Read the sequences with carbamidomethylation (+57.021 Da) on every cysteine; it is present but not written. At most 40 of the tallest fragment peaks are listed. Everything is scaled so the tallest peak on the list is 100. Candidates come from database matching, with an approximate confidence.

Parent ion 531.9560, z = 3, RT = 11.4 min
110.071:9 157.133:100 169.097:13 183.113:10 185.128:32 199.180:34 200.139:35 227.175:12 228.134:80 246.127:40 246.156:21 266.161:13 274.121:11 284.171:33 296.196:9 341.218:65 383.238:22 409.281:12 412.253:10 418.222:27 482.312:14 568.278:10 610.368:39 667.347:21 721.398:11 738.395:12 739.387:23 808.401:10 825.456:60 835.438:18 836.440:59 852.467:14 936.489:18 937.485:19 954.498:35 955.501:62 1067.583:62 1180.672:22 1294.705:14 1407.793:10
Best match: CLLNLQIQHIDAR (90%)
Calculated monoisotopic mass: 1592.8457 Da | Error: +0.3 ppm | Matched intensity: 15% | Order not fixed by the main ion series: C1-L2, L3-Q6, Q8-D11, A12-R13
Peak assignments: 246.127 = a2 | 418.222 = y7-NH3(2+) | 739.387 = y6 | 246.156 = y2 | 835.438 = y7-NH3 | 852.467 = y7 | 274.121 = b2 | 110.071 = H immonium

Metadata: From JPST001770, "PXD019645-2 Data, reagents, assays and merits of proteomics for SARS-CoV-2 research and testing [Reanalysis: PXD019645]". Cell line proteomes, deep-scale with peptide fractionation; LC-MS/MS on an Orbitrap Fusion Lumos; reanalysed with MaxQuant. The proteins were cleaved with trypsin. Which instrument? Orbitrap Fusion Lumos.